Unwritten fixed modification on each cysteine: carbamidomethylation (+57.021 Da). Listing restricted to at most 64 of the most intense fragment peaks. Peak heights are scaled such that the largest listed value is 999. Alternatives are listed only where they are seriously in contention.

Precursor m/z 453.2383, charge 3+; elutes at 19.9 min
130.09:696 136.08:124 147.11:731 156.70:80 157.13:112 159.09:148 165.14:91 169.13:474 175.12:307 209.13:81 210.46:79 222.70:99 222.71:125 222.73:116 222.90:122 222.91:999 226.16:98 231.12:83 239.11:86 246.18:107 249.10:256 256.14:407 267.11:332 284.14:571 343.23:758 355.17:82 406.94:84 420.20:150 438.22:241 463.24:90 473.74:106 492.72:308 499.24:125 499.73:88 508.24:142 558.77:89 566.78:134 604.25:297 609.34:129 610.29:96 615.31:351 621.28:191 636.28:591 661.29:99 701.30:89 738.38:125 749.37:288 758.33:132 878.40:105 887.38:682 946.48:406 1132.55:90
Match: KPWAHEHEPVK
Certainty: near certain
Could also be: nothing close
Theoretical neutral mass: 1356.6939 Da; Precursor error: -0.6 ppm; Explained intensity: 42%; Cleavages seen: 9 of 10; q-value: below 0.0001; Observed mass: 1356.693 Da; Residues the ladder does not order: H7-E8
What each peak is: 147.11 y1 | 246.18 y2 | 343.23 y3 | 609.34 y5 | 738.38 y6 | 438.22 y7++ | 946.48 y8 | 473.74 y8++ | 1132.55 y9 | 566.78 y9++ | 615.31 y10++ | 226.16 b2 | 749.37 b6 | 508.24 b8++ | 130.09 y1-NH3 | 209.13 b2-NH3 | 499.24 b8-H2O++ | 499.73 b8-NH3++ | 355.17 int(PWA) | 621.28 int(PWAHE) | 758.33 int(PWAHEH) | 159.09 Imm-W

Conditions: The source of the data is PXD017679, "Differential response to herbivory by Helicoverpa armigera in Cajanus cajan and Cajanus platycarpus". Species of origin: Cajanus cajan. Sample conditions: material: leaf. The protease used was trypsin. Spectra from Q Exactive HF.